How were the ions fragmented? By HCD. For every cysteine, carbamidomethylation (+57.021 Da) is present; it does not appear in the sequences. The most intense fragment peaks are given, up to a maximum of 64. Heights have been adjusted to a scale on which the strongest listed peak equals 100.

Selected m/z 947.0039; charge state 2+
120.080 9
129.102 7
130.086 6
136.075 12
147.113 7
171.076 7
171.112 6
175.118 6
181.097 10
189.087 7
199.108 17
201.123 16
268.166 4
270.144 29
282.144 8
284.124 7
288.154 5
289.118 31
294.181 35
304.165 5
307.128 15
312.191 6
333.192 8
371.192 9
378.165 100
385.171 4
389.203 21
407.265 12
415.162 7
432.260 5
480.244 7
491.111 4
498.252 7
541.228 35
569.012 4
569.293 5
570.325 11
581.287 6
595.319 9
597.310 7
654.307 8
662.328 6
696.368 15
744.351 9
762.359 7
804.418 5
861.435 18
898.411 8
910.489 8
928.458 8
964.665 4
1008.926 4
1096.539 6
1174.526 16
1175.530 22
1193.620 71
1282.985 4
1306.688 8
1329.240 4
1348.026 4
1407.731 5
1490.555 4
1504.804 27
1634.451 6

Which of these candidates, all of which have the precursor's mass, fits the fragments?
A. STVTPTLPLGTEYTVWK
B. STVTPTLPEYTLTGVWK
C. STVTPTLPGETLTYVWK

Option C. Count the b and y ions that match: 12 for A, 11 for B and 14 for C.

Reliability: confident
Ion assignments:
y1	147.113
y2	333.192
y3	432.260
y4	595.319
y5	696.368
y7	910.489
y10	1193.620
y10^2+	597.310
y11	1306.688
y12	1407.731
y13	1504.804
b2	189.087
b3	288.154
b4	389.203
y1-H2O	129.102
y1-NH3	130.086
b2-H2O	171.076
b3-H2O	270.144
b4-H2O	371.192
b6-H2O	569.293
int LPG	268.166
int PGE	284.124
int PTL-H2O	294.181
int PTL	312.191
int PGET	385.171
int PGETL	498.252
immonium Y	136.075